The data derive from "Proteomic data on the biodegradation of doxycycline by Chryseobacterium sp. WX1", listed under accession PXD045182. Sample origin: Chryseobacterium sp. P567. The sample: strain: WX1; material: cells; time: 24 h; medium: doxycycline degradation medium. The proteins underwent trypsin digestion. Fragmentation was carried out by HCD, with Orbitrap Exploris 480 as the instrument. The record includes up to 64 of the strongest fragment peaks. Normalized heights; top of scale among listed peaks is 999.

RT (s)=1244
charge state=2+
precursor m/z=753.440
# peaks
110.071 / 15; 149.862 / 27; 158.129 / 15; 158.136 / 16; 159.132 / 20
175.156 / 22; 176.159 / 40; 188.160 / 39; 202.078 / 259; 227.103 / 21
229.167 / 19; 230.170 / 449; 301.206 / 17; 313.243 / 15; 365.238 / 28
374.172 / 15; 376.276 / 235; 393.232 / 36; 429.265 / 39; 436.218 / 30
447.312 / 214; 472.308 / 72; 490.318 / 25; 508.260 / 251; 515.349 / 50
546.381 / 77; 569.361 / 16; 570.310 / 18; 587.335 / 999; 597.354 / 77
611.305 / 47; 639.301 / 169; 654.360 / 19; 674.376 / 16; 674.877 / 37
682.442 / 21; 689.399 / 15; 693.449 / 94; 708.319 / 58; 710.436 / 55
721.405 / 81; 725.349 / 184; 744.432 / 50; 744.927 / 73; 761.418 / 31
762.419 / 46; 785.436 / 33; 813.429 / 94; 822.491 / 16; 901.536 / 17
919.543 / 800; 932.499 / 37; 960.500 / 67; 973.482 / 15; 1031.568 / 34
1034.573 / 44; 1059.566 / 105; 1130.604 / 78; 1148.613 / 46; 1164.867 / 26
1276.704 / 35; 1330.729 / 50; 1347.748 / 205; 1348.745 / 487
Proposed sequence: K(tmt)NDPEFVAK(tmt) (prob. 75%); else (tmt)-KNDPEFVAK(tmt) (prob. 20%)
Fragment annotation (best match): internal PE = 227.103 | tag ion = 230.170 | internal PEF = 374.172 | y_1 = 376.276 | y_2 = 447.312 | b_2 = 472.308 | y_3 = 546.381 | b_3-NH3 = 570.310 | b_3 = 587.335 | y_4 = 693.449 | p-H2O^2+ = 744.432 | p-NH3^2+ = 744.927 | a_5 = 785.436 | b_5 = 813.429 | y_5 = 822.491 | y_6-H2O = 901.536 | y_6 = 919.543 | a_6 = 932.499 | b_6 = 960.500 | a_7 = 1031.568 | y_7 = 1034.573 | b_7 = 1059.566 | b_8 = 1130.604 | y_8 = 1148.613